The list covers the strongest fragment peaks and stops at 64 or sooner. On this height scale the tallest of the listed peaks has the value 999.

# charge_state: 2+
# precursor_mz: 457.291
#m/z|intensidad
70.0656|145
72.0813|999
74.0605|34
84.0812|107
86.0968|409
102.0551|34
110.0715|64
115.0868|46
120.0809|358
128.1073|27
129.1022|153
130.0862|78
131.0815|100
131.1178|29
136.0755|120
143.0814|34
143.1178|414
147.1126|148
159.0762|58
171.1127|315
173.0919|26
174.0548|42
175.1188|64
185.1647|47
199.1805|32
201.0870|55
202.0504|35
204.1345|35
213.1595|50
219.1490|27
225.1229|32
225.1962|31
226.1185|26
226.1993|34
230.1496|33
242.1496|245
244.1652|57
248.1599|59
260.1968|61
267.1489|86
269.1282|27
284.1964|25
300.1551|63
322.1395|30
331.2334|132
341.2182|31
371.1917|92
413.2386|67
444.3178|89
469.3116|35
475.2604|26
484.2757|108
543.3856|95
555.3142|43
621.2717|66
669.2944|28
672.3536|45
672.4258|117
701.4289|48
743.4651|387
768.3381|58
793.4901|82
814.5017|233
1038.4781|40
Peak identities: {"72.0813": "immonium V", "84.0812": "immonium K-NH3", "86.0968": "immonium L/I", "102.0551": "immonium E", "115.0868": "internal AA-CO", "129.1022": "y_1-H2O+", "130.0862": "y_1-NH3+", "143.0814": "internal AA", "143.1178": "a_2+", "147.1126": "y_1+", "171.1127": "b_2+", "173.0919": "internal AE-CO", "185.1647": "internal VI-CO", "201.0870": "internal AE", "213.1595": "internal VI", "242.1496": "b_3+", "260.1968": "y_2+", "284.1964": "internal VIA", "300.1551": "internal AEV", "331.2334": "y_3+", "371.1917": "b_4+", "413.2386": "internal AEVI", "444.3178": "y_4+", "543.3856": "y_5+", "672.4258": "y_6+", "743.4651": "y_7+", "814.5017": "y_8+"}
Ranking:
1. VAAEVIALK - 99%
Chemical formula: C42H76N10O12 | Explained intensity: 67% | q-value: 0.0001 | Order not shown by the fragments: none

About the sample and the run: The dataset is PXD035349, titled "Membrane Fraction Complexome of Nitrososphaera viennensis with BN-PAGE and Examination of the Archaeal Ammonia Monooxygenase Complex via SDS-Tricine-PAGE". Sample: Nitrososphaera viennensis EN76. Membrane fractions were isolated by ultracentrifugation, solubilised with DDM and separated by 3-12% BN-PAGE or 15% SDS-Tricine-PAGE. Gel bands were reduced, alkylated and digested with trypsin, chymotrypsin or GluC, then desalted on C18 StageTips. Analysis by nanoLC-MS/MS on a Q Exactive HF-X with HCD. The sample: strain: EN76; material: membrane fraction; medium: freshwater medium with ammonium chloride and pyruvate; setting: continuous bioreactor culture; extract: n-dodecyl-beta-D-maltoside solubilised membrane proteins, gel bands. Peptides were produced with trypsin as the protease. Fragment m/z values are singly charged equivalents where a charge could be assigned, and as recorded otherwise.